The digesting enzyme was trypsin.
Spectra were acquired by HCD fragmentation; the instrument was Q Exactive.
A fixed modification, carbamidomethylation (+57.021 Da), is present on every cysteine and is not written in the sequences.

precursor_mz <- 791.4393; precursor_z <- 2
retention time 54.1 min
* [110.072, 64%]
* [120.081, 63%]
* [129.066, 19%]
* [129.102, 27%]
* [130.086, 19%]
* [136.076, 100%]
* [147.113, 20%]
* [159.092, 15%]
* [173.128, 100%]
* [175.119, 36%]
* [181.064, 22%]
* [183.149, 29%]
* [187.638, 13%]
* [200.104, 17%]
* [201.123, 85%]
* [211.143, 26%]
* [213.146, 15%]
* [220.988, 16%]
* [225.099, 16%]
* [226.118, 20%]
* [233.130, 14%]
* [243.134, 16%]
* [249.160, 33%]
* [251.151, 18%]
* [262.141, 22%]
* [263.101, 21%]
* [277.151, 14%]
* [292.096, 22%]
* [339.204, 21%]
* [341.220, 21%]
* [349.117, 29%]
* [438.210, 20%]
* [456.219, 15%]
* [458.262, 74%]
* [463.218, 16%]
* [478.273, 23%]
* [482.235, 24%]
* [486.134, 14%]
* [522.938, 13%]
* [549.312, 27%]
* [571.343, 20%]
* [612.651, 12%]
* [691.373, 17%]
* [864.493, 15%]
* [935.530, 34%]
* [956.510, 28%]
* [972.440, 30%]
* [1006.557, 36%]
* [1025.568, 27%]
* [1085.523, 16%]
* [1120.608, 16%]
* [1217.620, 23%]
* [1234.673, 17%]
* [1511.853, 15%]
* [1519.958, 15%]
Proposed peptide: TVFDLAAGVHLPVDK (almost certain)
Mods: none
Chemical formula: C73H116N18O21
Theoretical neutral mass: 1580.8562 Da
Error: +4.9 ppm
Share of listed intensity explained: 51%
Cleavages seen: 10 of 14
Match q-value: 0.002
Observed mass: 1580.864 Da
Stretches of unproven order: T1-V2, G8-H10, P12-V13
Assigned peaks: imm. H = 110.072, imm. F = 120.081, int AG = 129.066, y1-18 = 129.102, y1-17 = 130.086, y1 = 147.113, a2 = 173.128, int LP-28 = 183.149, int AAG = 200.104, b2 = 201.123, int LP = 211.143, int HL = 251.151, y2 = 262.141, int FD = 263.101, y4 = 458.262, b4 = 463.218, y5 = 571.343, y13^2 = 691.373, y8 = 864.493, y9 = 935.530, y10 = 1006.557, y12 = 1234.673